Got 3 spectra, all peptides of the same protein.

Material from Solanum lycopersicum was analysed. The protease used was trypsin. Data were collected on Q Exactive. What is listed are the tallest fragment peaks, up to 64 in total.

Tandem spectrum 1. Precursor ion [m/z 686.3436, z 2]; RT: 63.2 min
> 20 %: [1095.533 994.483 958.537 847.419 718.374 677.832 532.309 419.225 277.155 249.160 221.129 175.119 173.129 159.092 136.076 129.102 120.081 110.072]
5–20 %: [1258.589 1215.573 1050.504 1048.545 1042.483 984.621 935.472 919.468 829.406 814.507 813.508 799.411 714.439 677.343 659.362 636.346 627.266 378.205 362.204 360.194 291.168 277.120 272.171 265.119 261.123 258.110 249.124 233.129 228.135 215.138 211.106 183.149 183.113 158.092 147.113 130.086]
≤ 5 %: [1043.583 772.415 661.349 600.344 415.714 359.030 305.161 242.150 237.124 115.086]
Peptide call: LYTFEGELGAGSK
Probability: 99%
Next best: none
Annotated peaks: 147.113 -> y1; 291.168 -> y3; 362.204 -> y4; 419.225 -> y5; 532.309 -> y6; 661.349 -> y7; 718.374 -> y8; 847.419 -> y9; 994.483 -> y10; 1095.533 -> y11; 1258.589 -> y12; 277.155 -> b2; 378.205 -> b3; 129.102 -> y1-H2O; 130.086 -> y1-NH3; 829.406 -> y9-H2O; 360.194 -> b3-H2O; 249.160 -> a2; 677.343 -> prec-H2O++; 677.832 -> prec-NH3++; 221.129 -> internal-TF-CO; 237.124 -> internal-YT-CO; 242.150 -> internal-LGA; 249.124 -> internal-TF; 265.119 -> internal-YT; 277.120 -> internal-FE; 120.081 -> immonium F; 136.076 -> immonium Y

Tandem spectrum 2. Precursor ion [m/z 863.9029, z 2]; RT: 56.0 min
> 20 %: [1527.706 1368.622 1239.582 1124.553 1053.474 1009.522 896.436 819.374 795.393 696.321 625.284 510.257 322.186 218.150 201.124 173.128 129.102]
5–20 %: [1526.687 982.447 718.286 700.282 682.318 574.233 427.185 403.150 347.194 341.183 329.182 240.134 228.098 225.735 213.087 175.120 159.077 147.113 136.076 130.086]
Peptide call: LSGTEDDLTVADYEAK
Probability: 99%
Next best: none
Annotated peaks: 147.113 -> y1; 218.150 -> y2; 347.194 -> y3; 510.257 -> y4; 625.284 -> y5; 696.321 -> y6; 795.393 -> y7; 896.436 -> y8; 1009.522 -> y9; 1124.553 -> y10; 1239.582 -> y11; 1368.622 -> y12; 1526.687 -> y14; 201.124 -> b2; 718.286 -> b7; 129.102 -> y1-H2O; 130.086 -> y1-NH3; 329.182 -> y3-H2O; 240.134 -> b3-H2O; 341.183 -> b4-H2O; 700.282 -> b7-H2O; 173.128 -> a2; 159.077 -> internal-GT; 136.076 -> immonium Y

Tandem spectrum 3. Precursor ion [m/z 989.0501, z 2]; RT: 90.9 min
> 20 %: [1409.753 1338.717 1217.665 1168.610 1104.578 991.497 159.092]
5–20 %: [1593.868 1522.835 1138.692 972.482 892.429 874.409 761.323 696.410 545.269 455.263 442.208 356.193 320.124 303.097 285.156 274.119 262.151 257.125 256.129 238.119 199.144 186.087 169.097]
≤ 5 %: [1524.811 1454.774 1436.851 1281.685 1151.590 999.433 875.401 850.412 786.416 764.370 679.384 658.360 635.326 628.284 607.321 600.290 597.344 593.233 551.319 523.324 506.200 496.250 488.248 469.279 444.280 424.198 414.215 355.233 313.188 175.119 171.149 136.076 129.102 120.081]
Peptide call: VVGQALAGIPVWQLGPESR
Probability: 99%
Next best: none
Annotated peaks: 175.119 -> y1; 262.151 -> y2; 488.248 -> y4; 545.269 -> y5; 658.360 -> y6; 786.416 -> y7; 972.482 -> y8; 1168.610 -> y10; 1281.685 -> y11; 1338.717 -> y12; 1409.753 -> y13; 1522.835 -> y14; 1593.868 -> y15; 199.144 -> b2; 455.263 -> b5; 696.410 -> b8; 1151.590 -> y10-NH3; 551.319 -> b6-NH3; 679.384 -> b8-NH3; 171.149 -> a2; 186.087 -> internal-GQ; 257.125 -> internal-GQA; 285.156 -> internal-VGQ; 313.188 -> internal-QAL; 355.233 -> internal-LAGI; 356.193 -> internal-VGQA; 414.215 -> internal-VWQ; 159.092 -> immonium W

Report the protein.
L-threonate dehydrogenase (A0A3Q7FSK2).

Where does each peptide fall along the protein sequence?
LYTFEGELGAGSK (163-175), VVGQALAGIPVWQLGPESR (1014-1032), LSGTEDDLTVADYEAK (1197-1212).

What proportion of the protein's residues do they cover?
48 out of 1343 residues (4%).